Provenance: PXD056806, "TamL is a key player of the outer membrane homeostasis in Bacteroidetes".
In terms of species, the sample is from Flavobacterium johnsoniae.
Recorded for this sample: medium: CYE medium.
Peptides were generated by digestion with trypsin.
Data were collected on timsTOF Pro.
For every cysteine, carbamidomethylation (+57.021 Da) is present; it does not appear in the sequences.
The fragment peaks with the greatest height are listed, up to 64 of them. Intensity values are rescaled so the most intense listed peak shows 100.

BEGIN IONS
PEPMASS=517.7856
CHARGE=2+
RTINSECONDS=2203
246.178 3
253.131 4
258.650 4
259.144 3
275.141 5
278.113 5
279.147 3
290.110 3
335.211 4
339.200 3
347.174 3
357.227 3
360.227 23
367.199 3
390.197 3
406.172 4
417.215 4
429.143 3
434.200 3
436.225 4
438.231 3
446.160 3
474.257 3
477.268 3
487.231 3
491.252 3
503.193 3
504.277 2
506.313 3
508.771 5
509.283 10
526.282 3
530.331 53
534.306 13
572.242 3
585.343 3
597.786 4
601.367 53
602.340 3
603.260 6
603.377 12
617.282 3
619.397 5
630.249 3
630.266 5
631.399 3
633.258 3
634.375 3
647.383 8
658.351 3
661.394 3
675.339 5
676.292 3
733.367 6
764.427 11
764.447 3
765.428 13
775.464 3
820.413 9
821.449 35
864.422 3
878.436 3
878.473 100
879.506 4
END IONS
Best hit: GVGGYAGINVK
Certainty: almost certain, 99%
Elemental formula: C46H75N13O14; Monoisotopic mass: 1033.5556 Da; Precursor mass error: +1.0 ppm; Bond coverage: 7 of 10; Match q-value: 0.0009; From protein: Outer membrane protein beta-barrel domain-containing protein (SAMN05444388_101116, A0A1M5FVW5); Organism: Flavobacterium johnsoniae; Observed mass: 1033.557 Da; Specificity: one end was not made by the enzyme
Explained peaks:
246.18  y2
253.13  b4-H2O
278.11  internal GGY
360.23  y3
434.20  b5
487.23  b6-H2O
508.77  precursor-H2O 2+
530.33  y5
601.37  y6
675.34  b8
764.43  y7
821.45  y8
878.47  y9